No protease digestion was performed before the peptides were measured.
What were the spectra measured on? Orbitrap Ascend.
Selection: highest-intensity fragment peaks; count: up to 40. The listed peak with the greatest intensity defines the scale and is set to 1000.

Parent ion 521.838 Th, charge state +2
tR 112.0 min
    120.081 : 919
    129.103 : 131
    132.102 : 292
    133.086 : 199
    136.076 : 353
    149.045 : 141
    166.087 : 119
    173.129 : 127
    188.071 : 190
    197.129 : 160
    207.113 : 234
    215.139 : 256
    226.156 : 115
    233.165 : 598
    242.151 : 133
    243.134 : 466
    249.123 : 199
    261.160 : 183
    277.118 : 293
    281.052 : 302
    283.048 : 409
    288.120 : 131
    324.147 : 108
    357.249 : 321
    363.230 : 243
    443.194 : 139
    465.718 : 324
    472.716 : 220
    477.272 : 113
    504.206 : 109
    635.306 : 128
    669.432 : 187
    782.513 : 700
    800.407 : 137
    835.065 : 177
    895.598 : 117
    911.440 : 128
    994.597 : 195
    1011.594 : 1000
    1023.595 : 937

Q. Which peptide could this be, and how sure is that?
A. FLIAQLPKL
Confidence: 0.99
Alternative assignments: nothing close

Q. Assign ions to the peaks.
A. 120.081 (F immonium) | 782.513 (y7) | 233.165 (a2) | 357.249 (y3) | 132.102 (y1) | 669.432 (y6) | 261.160 (b2) | 895.598 (y8)

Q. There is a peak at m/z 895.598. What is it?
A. You are looking at y8 at m/z 895.598, which corresponds to the last 8 residues (LIAQLPKL), charge 1+.